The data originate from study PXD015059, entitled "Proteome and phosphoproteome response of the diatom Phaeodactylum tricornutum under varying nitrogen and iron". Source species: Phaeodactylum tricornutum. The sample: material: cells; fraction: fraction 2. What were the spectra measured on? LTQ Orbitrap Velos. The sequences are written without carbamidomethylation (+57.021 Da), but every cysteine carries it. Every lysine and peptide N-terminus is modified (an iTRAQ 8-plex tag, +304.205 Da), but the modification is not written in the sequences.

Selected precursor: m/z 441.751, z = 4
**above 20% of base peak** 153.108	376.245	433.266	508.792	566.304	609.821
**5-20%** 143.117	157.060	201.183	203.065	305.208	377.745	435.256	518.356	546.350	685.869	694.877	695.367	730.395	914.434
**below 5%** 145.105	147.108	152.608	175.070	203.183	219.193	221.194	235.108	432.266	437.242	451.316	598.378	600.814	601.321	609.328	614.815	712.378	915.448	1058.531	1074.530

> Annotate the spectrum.
451.316 is y1 | 598.378 is y2 | 377.745 is y3++ | 435.256 is y4++ | 508.792 is y5++ | 566.304 is y6++ | 609.821 is y7++ | 694.877 is y9++ | 376.245 is b1 | 433.266 is b2 | 546.350 is b3 | 600.814 is y7-H2O++ | 685.869 is y9-H2O++ | 730.395 is b5-H2O | 518.356 is a3 | 437.242 is parent-H2O++++ | 175.070 is int. SD-CO | 203.065 is int. SD | 305.208 is cleaved tag | 601.321 is y7-H2O++ isotope | 695.367 is y9++ isotope

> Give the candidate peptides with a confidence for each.
AGLSDFDRFK (high, 99%)

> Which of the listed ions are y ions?
y1, y2, y3, y4, y5, y6, y7 and y9.

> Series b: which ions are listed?
b1, b2 and b3.

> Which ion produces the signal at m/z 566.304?
The identity of the m/z 566.304 peak is y6++: the last 6 residues (DFDRFK), charge 2+.